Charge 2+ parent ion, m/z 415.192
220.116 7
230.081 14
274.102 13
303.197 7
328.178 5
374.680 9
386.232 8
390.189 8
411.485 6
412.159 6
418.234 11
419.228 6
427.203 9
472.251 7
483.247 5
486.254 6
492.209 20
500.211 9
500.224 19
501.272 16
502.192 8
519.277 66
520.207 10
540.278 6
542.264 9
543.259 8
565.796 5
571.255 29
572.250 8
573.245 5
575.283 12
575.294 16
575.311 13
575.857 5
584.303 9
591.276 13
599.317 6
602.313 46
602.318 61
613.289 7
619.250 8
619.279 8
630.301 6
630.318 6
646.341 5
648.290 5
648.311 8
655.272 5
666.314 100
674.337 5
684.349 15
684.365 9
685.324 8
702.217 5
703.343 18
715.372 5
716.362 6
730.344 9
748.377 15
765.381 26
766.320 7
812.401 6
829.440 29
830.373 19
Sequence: YM(ox)TDGVK
Reliability: 0.98
Modified residues: oxidation on M2; Formula: C35H56N8O13S; Cleavages seen: 4 of 6; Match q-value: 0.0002; Neutral mass: 828.369 Da
Interpreted peaks: 274.10 (internal TDG), 303.20 (y3+), 412.16 (b3+), 418.23 (y4+), 501.27 (y5-H2O+), 519.28 (y5+), 520.21 (b5-CH4SO+), 602.31 (y6-CH4SO+), 648.31 (y6-H2O+), 666.31 (y6+)

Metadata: Sample organism: Chryseobacterium nematophagum. Experimental condition: material: culture supernatant (secreted proteins); time: overnight culture; extract: TCA precipitation. The digestion used trypsin. Instrument of acquisition: timsTOF HT.